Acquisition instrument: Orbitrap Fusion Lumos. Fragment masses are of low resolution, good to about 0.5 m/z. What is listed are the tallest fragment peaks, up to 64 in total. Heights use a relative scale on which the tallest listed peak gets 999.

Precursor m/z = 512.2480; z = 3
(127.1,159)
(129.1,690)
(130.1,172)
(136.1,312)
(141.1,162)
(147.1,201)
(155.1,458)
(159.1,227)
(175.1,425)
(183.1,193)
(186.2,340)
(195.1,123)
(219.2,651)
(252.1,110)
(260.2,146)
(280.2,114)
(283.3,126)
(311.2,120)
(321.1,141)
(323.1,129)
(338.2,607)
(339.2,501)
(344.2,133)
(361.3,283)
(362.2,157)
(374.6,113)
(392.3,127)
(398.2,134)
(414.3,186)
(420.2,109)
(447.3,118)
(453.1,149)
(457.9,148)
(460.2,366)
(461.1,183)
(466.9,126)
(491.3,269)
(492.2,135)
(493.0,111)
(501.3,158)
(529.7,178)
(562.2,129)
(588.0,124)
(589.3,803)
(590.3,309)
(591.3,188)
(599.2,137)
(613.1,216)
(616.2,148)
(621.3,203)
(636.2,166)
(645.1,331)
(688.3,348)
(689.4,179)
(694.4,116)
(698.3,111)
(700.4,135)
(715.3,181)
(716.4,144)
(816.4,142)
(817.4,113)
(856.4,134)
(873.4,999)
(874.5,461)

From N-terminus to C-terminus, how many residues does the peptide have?
13 residues.

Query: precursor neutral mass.
1533.722 Da, which is the difference m/z − 1.00728 multiplied by 3.

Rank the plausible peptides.
M(ox)VDDGKGQVEVWR (0.99)

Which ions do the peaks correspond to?
175.1  y1
361.3  y2
460.2  y3
589.3  y4
688.3  y5
816.4  y6
873.4  y7
501.3  y8++
645.1  y11++
694.4  y12++
588.0  b11++
219.2  a2
159.1  Imm-W
590.3  y4 isotope
689.4  y5 isotope
874.5  y7 isotope

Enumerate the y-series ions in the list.
y1, y2, y3, y4, y5, y6, y7, y8, y11 and y12.

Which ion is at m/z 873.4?
Peak at m/z 873.4, assigned y7: the last 7 residues (GQVEVWR), charge 1+.

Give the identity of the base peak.
The signal at m/z 873.4 is annotated y7: the last 7 residues (GQVEVWR), charge 1+.